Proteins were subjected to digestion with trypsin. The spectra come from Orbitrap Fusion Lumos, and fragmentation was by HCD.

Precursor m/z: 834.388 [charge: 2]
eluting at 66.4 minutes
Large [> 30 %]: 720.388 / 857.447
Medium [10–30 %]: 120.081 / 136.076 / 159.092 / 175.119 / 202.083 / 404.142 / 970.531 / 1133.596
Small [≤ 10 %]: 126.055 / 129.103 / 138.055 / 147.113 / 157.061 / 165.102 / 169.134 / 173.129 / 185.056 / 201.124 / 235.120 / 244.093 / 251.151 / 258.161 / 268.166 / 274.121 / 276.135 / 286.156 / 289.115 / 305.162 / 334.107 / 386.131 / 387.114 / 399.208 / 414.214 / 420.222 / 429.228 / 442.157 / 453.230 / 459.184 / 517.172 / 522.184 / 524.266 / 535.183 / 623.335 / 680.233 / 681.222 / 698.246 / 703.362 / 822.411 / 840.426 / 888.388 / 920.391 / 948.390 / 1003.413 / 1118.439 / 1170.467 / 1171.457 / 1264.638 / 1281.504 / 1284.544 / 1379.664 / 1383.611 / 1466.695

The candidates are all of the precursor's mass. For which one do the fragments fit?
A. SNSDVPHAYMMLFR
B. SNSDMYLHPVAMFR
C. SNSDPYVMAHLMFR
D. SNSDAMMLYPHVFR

B, sequence SNSDMYLHPVAMFR. Per candidate, the matched b and y ions number 7 for A, 18 for B, 9 for C and 7 for D.

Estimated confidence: 0.99
Fragment assignments: 720.388 -> y6; 857.447 -> y7; 970.531 -> y8; 1133.596 -> y9; 202.083 -> b2; 404.142 -> b4; 175.119 -> y1; 120.081 -> imm F; 136.076 -> imm Y; 386.131 -> b4-H2O; 524.266 -> y4; 703.362 -> y6-NH3; 268.166 -> internal PVA; 1264.638 -> y10; 535.183 -> b5; 698.246 -> b6; 387.114 -> b4-NH3; 948.390 -> b8; 251.151 -> internal LH; 429.228 -> y7²⁺; 623.335 -> y5; 840.426 -> y7-NH3; 517.172 -> b5-H2O; 1379.664 -> y11; 920.391 -> a8; 305.162 -> y2-NH3; 680.233 -> b6-H2O; 185.056 -> b2-NH3; 453.230 -> y3; 414.214 -> internal YLH; 1466.695 -> y12; 235.120 -> internal HP; 681.222 -> b6-NH3; 334.107 -> internal SDM; 399.208 -> internal PVAM; 289.115 -> b3